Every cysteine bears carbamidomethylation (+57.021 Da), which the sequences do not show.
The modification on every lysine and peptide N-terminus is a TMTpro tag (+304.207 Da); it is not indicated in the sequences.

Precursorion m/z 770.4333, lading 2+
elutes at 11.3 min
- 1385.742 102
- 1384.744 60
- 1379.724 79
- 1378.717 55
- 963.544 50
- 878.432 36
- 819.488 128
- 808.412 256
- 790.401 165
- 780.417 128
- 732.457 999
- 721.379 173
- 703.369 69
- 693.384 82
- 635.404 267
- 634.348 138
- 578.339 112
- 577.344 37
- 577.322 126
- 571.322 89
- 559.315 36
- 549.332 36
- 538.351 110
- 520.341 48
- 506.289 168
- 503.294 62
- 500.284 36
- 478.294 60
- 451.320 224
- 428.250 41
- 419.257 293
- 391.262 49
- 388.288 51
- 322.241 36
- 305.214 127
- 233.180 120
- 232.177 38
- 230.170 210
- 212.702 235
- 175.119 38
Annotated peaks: 451.320 = y1 +K, 538.351 = y2 +S, 635.404 = y3 +P, 732.457 = y4 +P, 819.488 = y5 +S, 963.544 = y7 +GS, 419.257 = b1 +N, 506.289 = b2 +S, 577.322 = b3 +A, 634.348 = b4 +G, 721.379 = b5 +S, 808.412 = b6 +S, 520.341 = y2-H2O, 559.315 = b3-H2O, 703.369 = b5-H2O, 790.401 = b6-H2O, 391.262 = a1, 478.294 = a2, 549.332 = a3, 693.384 = a5, 780.417 = a6, 305.214 = tag ion
Possible identities: {"NSAGSSPPSK": 0.99}
PTMs: only the fixed ones
Chemical formula: C53[13C]14H112N14[15N]4O22
Share of listed intensity explained: 72%
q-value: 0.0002
Source protein: Leukemia inhibitory factor receptor (Lifr, O70535)
Protein's organism: Rattus norvegicus
Residues whose order the peaks leave open: none

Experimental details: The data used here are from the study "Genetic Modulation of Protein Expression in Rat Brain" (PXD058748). Origin (species): Rattus norvegicus. Digestion protease: trypsin. The peptide ions were fragmented by HCD; the mass spectrometer was Orbitrap Fusion.